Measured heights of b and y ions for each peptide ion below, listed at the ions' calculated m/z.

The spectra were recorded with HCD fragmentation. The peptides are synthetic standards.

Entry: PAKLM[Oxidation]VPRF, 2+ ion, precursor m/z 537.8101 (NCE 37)
mz: 166.086 RelativeIntensity: 538 label: y(1), mz: 169.097 RelativeIntensity: 448 label: b(2), mz: 297.192 RelativeIntensity: 280 label: b(3), mz: 322.187 RelativeIntensity: 108 label: y(2), mz: 410.276 RelativeIntensity: 317 label: b(4), mz: 419.240 RelativeIntensity: 584 label: y(3),
mz: 453.765 RelativeIntensity: 580 label: y(7)^2, mz: 489.284 RelativeIntensity: 242 label: y(8)^2, mz: 518.309 RelativeIntensity: 360 label: y(4), mz: 665.344 RelativeIntensity: 824 label: y(5), mz: 778.428 RelativeIntensity: 999 label: y(6), mz: 906.523 RelativeIntensity: 422 label: y(7),
mz: 977.560 RelativeIntensity: 347 label: y(8)

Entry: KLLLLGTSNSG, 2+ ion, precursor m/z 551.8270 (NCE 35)
mz: 163.071 RelativeIntensity: 999 label: y(2), mz: 242.186 RelativeIntensity: 188 label: b(2), mz: 277.114 RelativeIntensity: 155 label: y(3), mz: 291.223 RelativeIntensity: 17 label: b(5)^2, mz: 355.270 RelativeIntensity: 529 label: b(3), mz: 364.146 RelativeIntensity: 94 label: y(4),
mz: 370.257 RelativeIntensity: 17 label: b(7)^2, mz: 465.194 RelativeIntensity: 26 label: y(5), mz: 468.354 RelativeIntensity: 800 label: b(4), mz: 514.311 RelativeIntensity: 116 label: b(10)^2, mz: 522.215 RelativeIntensity: 93 label: y(6), mz: 581.438 RelativeIntensity: 763 label: b(5),
mz: 635.299 RelativeIntensity: 128 label: y(7), mz: 638.460 RelativeIntensity: 205 label: b(6), mz: 739.508 RelativeIntensity: 240 label: b(7), mz: 748.384 RelativeIntensity: 34 label: y(8), mz: 826.540 RelativeIntensity: 237 label: b(8), mz: 940.583 RelativeIntensity: 369 label: b(9)

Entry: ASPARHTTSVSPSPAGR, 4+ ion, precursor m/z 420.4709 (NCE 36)
mz: 159.076 RelativeIntensity: 104 label: b(2), mz: 175.119 RelativeIntensity: 132 label: y(1), mz: 200.619 RelativeIntensity: 260 label: y(4)^2, mz: 232.140 RelativeIntensity: 88 label: y(2), mz: 256.129 RelativeIntensity: 13 label: b(3), mz: 292.661 RelativeIntensity: 11 label: y(6)^2,
mz: 303.178 RelativeIntensity: 359 label: y(3), mz: 310.667 RelativeIntensity: 42 label: b(6)^2, mz: 336.177 RelativeIntensity: 8 label: y(7)^2, mz: 361.191 RelativeIntensity: 34 label: b(7)^2, mz: 400.230 RelativeIntensity: 999 label: y(4), mz: 455.230 RelativeIntensity: 142 label: b(9)^2,
mz: 483.267 RelativeIntensity: 35 label: b(5), mz: 487.262 RelativeIntensity: 134 label: y(5), mz: 504.765 RelativeIntensity: 40 label: b(10)^2, mz: 530.275 RelativeIntensity: 52 label: y(11)^2, mz: 548.281 RelativeIntensity: 87 label: b(11)^2, mz: 584.315 RelativeIntensity: 61 label: y(6),
mz: 620.326 RelativeIntensity: 44 label: b(6), mz: 721.374 RelativeIntensity: 10 label: b(7), mz: 804.416 RelativeIntensity: 12 label: y(16)^2, mz: 822.422 RelativeIntensity: 79 label: b(8), mz: 909.454 RelativeIntensity: 49 label: b(9), mz: 1008.522 RelativeIntensity: 14 label: b(10)

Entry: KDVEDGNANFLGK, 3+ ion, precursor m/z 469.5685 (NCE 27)
mz: 147.113 RelativeIntensity: 140 label: y(1), mz: 204.134 RelativeIntensity: 999 label: y(2), mz: 232.647 RelativeIntensity: 16 label: y(4)^2, mz: 236.624 RelativeIntensity: 22 label: b(4)^2, mz: 244.129 RelativeIntensity: 93 label: b(2), mz: 289.668 RelativeIntensity: 11 label: y(5)^2,
mz: 294.137 RelativeIntensity: 50 label: b(5)^2, mz: 317.218 RelativeIntensity: 410 label: y(3), mz: 325.187 RelativeIntensity: 91 label: y(6)^2, mz: 343.198 RelativeIntensity: 420 label: b(3), mz: 379.669 RelativeIntensity: 19 label: b(7)^2, mz: 382.208 RelativeIntensity: 18 label: y(7)^2,
mz: 415.188 RelativeIntensity: 92 label: b(8)^2, mz: 464.287 RelativeIntensity: 611 label: y(4), mz: 472.240 RelativeIntensity: 322 label: b(4), mz: 545.744 RelativeIntensity: 50 label: b(10)^2, mz: 578.330 RelativeIntensity: 657 label: y(5), mz: 587.267 RelativeIntensity: 336 label: b(5),
mz: 644.289 RelativeIntensity: 300 label: b(6), mz: 649.367 RelativeIntensity: 462 label: y(6), mz: 758.332 RelativeIntensity: 370 label: b(7), mz: 763.410 RelativeIntensity: 88 label: y(7), mz: 820.431 RelativeIntensity: 15 label: y(8), mz: 829.369 RelativeIntensity: 113 label: b(8),
mz: 943.412 RelativeIntensity: 80 label: b(9), mz: 1090.480 RelativeIntensity: 37 label: b(10)

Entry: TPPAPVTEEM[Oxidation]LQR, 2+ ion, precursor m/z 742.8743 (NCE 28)
mz: 175.119 RelativeIntensity: 26 label: y(1), mz: 199.108 RelativeIntensity: 400 label: b(2), mz: 296.160 RelativeIntensity: 143 label: b(3), mz: 303.178 RelativeIntensity: 15 label: y(2), mz: 367.198 RelativeIntensity: 368 label: b(4), mz: 416.262 RelativeIntensity: 11 label: y(3),
mz: 461.719 RelativeIntensity: 3 label: y(7)^2, mz: 464.250 RelativeIntensity: 10 label: b(5), mz: 559.779 RelativeIntensity: 330 label: y(9)^2, mz: 563.319 RelativeIntensity: 44 label: b(6), mz: 595.298 RelativeIntensity: 37 label: y(10)^2, mz: 643.824 RelativeIntensity: 268 label: y(11)^2,
mz: 664.366 RelativeIntensity: 6 label: b(7), mz: 692.340 RelativeIntensity: 999 label: y(5), mz: 692.350 RelativeIntensity: 999 label: y(12)^2, mz: 793.409 RelativeIntensity: 6 label: b(8), mz: 821.382 RelativeIntensity: 37 label: y(6), mz: 922.430 RelativeIntensity: 114 label: y(7),
mz: 1021.498 RelativeIntensity: 33 label: y(8), mz: 1069.487 RelativeIntensity: 4 label: b(10), mz: 1118.551 RelativeIntensity: 560 label: y(9), mz: 1182.571 RelativeIntensity: 3 label: b(11), mz: 1189.588 RelativeIntensity: 94 label: y(10), mz: 1286.641 RelativeIntensity: 600 label: y(11),
mz: 1310.630 RelativeIntensity: 3 label: b(12)